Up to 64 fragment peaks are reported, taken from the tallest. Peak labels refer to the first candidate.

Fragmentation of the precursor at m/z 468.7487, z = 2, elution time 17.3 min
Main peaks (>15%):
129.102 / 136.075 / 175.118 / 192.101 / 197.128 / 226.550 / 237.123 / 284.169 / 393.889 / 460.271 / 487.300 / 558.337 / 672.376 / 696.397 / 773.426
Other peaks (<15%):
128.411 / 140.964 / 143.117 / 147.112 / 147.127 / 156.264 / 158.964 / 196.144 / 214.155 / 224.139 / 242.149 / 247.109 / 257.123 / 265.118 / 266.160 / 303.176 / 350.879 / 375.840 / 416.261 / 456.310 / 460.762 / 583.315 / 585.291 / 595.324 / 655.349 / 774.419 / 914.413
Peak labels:
175.118,y1 +R
303.176,y2 +Q
416.261,y3 +L
487.300,y4 +A
558.337,y5 +A
672.376,y6 +N
773.426,y7 +T
265.118,b2 +YT
655.349,y6-NH3
247.109,b2-H2O
237.123,a2
214.155,int LQ-CO
242.149,int LQ
257.123,int NAA
136.075,Imm-Y
Top hit: YTNAALQR
Confidence: high
Other contenders: none
Formula: C40H65N13O13; Calculated mass: 935.4825 Da; Mass error: +0.4 ppm; Explained intensity: 47%; Bonds covered: 7 of 7; Protein: COP9 signalosome complex subunit 3 (FOMPIDRAFT_1136078, S8DL47); Location: 265-272; Measured neutral mass: 935.483 Da; Stretches of unproven order: none

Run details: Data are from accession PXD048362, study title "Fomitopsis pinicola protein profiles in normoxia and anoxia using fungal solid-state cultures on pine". The material is from Fomitopsis pinicola. The digestion used trypsin. MS/MS acquired on Orbitrap Exploris 480.